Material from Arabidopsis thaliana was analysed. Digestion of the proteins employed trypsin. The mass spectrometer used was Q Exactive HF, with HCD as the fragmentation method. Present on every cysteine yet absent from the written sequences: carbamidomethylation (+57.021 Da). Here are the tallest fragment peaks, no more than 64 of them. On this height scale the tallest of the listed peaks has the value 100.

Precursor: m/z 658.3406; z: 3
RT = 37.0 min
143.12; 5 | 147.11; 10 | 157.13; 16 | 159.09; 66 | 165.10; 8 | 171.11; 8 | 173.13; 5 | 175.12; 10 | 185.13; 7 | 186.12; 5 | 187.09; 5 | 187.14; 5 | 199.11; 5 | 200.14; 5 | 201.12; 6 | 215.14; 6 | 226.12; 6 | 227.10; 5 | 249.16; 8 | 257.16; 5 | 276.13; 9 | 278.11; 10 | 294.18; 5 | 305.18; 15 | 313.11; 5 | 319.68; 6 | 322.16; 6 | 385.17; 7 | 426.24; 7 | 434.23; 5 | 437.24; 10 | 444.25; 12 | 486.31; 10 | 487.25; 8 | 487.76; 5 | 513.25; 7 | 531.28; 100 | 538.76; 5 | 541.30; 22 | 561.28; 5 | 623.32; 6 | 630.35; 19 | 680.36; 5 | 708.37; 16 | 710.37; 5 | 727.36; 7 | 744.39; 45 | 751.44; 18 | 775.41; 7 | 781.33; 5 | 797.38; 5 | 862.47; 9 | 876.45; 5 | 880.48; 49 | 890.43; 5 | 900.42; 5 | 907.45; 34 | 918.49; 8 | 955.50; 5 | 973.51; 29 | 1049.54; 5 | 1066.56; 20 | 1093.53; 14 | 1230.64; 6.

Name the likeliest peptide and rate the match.
KDISPPLEWYNVPEGTK
Chance of being right: 99%
Competing matches: n/a

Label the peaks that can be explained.
- y5, 531.28
- imm W, 159.09
- b8, 880.48
- y7, 744.39
- y8, 907.45
- b5, 541.30
- b9, 1066.56
- y6, 630.35
- b7, 751.44
- y3, 305.18
- y9, 1093.53
- b4, 444.25
- int(YN), 278.11
- int(PPLE), 437.24
- y1, 147.11
- b8-H2O, 862.47
- y7-NH3, 727.36
- int(PEGT), 385.17
- b2-H2O, 226.12
- int(IS), 201.12
- int(PPLEW), 623.32
- b6(2+), 319.68
- y8-NH3, 890.43
- b9-NH3, 1049.54
- y4, 434.23
- y9-NH3(2+), 538.76
- b2-NH3, 227.10
- int(IS-CO), 173.13

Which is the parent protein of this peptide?
PEBP (Phosphatidylethanolamine-binding protein) family protein (At5g01300, Q9M042), residues 32 to 48.

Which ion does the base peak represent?
The annotation at m/z 531.28 is y5, which stands for the last 5 residues (PEGTK), charge 1+.

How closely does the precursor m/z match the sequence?
Against the calculated m/z of 658.3387, the error is +2.9 ppm.